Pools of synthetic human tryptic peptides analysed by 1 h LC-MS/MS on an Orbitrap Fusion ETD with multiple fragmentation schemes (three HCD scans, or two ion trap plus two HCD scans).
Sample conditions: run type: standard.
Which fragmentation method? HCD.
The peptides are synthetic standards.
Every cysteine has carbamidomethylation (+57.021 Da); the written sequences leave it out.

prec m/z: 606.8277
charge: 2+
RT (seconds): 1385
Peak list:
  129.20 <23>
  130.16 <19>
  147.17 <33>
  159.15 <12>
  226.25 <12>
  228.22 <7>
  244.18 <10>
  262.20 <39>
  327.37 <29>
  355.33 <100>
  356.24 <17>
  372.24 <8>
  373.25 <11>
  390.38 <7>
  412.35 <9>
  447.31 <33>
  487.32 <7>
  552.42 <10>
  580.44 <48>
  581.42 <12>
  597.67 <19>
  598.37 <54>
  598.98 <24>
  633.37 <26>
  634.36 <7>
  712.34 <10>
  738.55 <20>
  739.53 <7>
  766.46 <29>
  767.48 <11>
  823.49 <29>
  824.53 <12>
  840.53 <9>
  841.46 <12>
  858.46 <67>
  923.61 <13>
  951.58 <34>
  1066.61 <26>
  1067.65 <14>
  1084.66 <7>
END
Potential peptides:
1) RVVPQWGQDK	about even
Peak assignments: no ion series assigned